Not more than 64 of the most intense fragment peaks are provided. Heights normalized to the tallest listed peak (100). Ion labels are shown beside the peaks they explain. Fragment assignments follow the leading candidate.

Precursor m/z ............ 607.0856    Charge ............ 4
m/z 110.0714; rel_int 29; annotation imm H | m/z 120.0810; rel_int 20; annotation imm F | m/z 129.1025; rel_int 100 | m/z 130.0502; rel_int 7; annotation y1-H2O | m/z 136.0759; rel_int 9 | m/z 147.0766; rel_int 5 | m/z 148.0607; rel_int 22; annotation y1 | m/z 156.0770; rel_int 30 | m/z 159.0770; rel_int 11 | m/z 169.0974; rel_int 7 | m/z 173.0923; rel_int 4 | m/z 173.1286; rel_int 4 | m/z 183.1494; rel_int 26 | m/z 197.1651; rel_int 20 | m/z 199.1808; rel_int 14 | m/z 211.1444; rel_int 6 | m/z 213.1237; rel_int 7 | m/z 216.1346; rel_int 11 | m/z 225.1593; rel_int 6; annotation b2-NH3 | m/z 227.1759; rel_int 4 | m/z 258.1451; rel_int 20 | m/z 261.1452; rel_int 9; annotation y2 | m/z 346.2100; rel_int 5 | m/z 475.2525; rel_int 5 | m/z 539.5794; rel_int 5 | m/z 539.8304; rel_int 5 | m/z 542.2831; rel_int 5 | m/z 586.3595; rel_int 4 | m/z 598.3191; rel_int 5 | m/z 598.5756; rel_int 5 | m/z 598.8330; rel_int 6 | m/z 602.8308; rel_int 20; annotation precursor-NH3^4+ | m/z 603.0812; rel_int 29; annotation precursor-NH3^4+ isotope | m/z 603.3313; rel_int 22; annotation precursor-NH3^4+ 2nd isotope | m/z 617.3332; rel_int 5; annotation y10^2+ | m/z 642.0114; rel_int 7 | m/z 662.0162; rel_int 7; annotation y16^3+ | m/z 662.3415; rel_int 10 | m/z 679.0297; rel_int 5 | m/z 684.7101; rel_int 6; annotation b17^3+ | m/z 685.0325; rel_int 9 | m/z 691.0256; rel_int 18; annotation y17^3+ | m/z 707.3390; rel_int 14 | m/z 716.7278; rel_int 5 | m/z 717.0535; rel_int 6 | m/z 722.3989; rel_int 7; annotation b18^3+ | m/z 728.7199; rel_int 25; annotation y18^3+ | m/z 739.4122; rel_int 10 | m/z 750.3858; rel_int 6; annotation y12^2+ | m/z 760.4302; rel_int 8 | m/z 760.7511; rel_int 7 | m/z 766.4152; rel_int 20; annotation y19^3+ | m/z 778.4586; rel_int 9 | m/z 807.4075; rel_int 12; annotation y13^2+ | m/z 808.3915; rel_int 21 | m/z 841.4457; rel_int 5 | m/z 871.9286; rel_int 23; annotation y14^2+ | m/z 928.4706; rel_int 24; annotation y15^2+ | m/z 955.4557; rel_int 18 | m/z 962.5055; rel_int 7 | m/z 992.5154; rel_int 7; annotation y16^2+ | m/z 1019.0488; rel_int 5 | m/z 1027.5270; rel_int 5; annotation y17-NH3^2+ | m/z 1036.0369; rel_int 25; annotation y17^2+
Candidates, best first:
1. KIISKIENHEGVRRFDEILE, probability 99%
Modifications: none
Chemical formula: C107H177N31O33
Precursor mass error: +0.3 ppm
Share of listed intensity explained: 43%
Backbone bonds with an ion: 12 of 19
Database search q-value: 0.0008
Organism: Homo sapiens
Precursor neutral mass: 2424.313 Da

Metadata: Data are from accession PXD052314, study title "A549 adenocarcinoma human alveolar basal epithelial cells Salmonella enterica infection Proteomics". The study covers Escherichia coli and Homo sapiens. Conditions of this sample: strain: A549; material: cells. These are peptides measured without any protease digest. Spectra from Orbitrap Exploris 480, fragmentation method HCD.